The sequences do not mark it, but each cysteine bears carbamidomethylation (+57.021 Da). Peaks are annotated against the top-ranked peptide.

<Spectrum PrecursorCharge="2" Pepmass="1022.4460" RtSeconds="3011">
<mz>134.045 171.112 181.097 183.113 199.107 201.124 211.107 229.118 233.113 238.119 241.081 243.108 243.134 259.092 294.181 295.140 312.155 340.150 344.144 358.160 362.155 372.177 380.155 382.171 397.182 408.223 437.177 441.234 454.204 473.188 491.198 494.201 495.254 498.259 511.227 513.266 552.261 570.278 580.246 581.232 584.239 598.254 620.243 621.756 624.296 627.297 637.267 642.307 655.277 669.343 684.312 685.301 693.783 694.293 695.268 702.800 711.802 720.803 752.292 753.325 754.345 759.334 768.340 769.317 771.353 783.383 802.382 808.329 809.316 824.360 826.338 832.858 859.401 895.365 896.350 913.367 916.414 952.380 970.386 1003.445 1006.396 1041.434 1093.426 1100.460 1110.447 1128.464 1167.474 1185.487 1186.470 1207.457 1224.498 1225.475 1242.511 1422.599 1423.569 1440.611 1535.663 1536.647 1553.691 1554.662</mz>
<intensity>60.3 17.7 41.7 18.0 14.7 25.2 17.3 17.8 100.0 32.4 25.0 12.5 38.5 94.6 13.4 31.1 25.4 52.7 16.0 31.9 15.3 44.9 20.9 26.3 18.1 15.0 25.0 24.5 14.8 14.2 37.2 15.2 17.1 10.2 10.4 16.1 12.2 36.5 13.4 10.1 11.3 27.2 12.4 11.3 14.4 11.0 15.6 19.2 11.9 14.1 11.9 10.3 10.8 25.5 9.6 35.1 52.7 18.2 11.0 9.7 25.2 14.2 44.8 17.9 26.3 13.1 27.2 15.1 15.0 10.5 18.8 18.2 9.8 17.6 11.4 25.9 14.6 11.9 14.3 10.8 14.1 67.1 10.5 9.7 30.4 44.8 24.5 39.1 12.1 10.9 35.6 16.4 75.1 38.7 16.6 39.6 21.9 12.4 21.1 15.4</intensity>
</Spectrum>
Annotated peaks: y1 134.05; PT-CO internal 171.11; PT-H2O internal 181.10; PT internal 199.11; EV-CO internal 201.12; EV-H2O internal 211.11; EV internal 229.12; y2 233.11; EE-H2O internal 241.08; b3 243.11; IE internal 243.13; EE internal 259.09; EEV-H2O internal 340.15; y3-H2O 344.14; EEV internal 358.16; y3 362.16; IEE internal 372.18; b5-NH3 380.16; b5 397.18; b6-NH3 437.18; PTIE internal 441.23; b6 454.20; y4-H2O 473.19; y4 491.20; b7-NH3 494.20; b7 511.23; PTIEE internal 570.28; b8-H2O 580.25; b8-NH3 581.23; b8 598.25; b9-H2O 637.27; b9 655.28; PTIEEV internal 669.34; b10-H2O 694.29; b10-NH3 695.27; b11-NH3 752.29; b11 769.32; y7 802.38; b12-H2O 808.33; b12-NH3 809.32; b12 826.34; y8 859.40; b13-H2O 895.37; b13-NH3 896.35; b13 913.37; y9 916.41; b14-H2O 952.38; b14 970.39; y10 1003.45; b15 1041.43; b16-H2O 1110.45; b16 1128.46; b17-H2O 1167.47; b17 1185.49; b18-H2O 1224.50; b18-NH3 1225.48; b18 1242.51; b20-H2O 1422.60; b20-NH3 1423.57; b20 1440.61; b21-H2O 1535.66; b21-NH3 1536.65; b21 1553.69
Assignment: QGGPGGGSGGGGSGASGGPTIEEVD
Conf.: confident, 99%
Lower-ranked matches: none found
Formula: C80H126N26O37; Monoisotopic mass: 2042.8777 Da; Precursor error: -0.1 ppm; Explained intensity: 71%; Bond coverage: 19 of 24; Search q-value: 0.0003; Protein match: Heat shock-related 70 kDa protein 2 (HSPA2, P54652); Location: 615-639; Protein's organism: Homo sapiens; Order not fixed by the main ion series: Q1-G3, P4-G5, P19-T20

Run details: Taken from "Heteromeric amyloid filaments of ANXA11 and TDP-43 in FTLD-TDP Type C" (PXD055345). The sample was prepared from Homo sapiens. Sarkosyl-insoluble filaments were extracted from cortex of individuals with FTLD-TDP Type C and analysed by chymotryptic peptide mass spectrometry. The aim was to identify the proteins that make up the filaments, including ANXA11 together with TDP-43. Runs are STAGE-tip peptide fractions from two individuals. Conditions of this sample: material: prefrontal cortex, sarkosyl-insoluble filament extract; clinical group: FTLD-TDP type C; extract: sarkosyl-insoluble, chymotrypsin digest; fraction: 1. Proteins were proteolysed with chymotrypsin. The instrument in this experiment was Q Exactive Plus; ions were fragmented by HCD.